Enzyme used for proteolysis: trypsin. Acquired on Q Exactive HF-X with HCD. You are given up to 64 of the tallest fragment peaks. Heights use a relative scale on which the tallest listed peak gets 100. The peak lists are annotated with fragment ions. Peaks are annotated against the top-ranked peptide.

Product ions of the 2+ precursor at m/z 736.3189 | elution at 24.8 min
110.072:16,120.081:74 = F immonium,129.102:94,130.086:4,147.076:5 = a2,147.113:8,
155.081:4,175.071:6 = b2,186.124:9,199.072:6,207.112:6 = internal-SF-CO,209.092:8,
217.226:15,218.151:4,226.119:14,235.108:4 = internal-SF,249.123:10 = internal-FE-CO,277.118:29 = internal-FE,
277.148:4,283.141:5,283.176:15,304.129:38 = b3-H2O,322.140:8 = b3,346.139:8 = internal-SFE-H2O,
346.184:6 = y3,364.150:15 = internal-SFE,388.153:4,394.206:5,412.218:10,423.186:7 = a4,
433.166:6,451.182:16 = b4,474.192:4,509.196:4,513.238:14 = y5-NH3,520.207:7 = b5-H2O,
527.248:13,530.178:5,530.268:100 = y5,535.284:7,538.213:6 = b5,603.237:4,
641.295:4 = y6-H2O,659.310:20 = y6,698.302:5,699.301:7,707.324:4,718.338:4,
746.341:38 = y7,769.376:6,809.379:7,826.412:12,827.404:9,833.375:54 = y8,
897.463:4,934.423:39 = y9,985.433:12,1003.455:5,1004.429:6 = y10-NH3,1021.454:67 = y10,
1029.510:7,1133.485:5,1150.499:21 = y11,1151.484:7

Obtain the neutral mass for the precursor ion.
Multiplying (m/z − 1.00728) by 2 gives a neutral mass of 1470.623 Da.

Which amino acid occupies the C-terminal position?
Asparagine, N.

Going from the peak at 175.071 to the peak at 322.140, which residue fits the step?
They sit 147.069 apart, and that matches phenylalanine (F) (residue mass 147.068).

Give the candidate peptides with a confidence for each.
{"SSFESTSSEPSGRN": "secure"}